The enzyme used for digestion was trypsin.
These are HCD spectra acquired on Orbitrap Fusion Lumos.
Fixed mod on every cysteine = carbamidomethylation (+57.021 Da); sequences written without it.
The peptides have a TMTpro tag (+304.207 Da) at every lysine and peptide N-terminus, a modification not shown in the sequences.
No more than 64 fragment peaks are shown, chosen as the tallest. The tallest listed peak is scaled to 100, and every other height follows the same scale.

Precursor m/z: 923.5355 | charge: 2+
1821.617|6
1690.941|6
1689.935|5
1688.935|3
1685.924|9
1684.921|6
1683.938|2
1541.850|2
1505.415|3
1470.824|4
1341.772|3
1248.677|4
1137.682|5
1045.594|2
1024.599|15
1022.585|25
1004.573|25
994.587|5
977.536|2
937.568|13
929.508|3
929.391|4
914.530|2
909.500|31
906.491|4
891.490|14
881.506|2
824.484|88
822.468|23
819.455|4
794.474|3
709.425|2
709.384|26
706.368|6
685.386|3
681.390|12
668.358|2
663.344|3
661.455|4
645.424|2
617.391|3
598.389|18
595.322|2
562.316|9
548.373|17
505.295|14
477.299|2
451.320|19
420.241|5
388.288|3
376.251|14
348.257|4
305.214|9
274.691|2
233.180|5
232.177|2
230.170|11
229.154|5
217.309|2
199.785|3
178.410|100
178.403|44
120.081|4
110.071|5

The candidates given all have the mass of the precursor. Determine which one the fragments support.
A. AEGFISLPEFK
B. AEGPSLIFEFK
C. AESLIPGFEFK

A

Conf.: 0.99
What each peak is:
120.081,immonium F
305.214,whole tag
348.257,a1
376.251,b1
451.320,y1
477.299,a2
505.295,b2
562.316,b3
598.389,y2
681.390,a4
709.384,b4
709.425,y3-H2O
794.474,a5
822.468,b5
824.484,y4
881.506,a6
891.490,b6-H2O
909.500,b6
914.530,prec-H2O++
937.568,y5
994.587,a7
1004.573,b7-H2O
1022.585,b7
1024.599,y6
1137.682,y7
1248.677,b9
1341.772,y9
1470.824,y10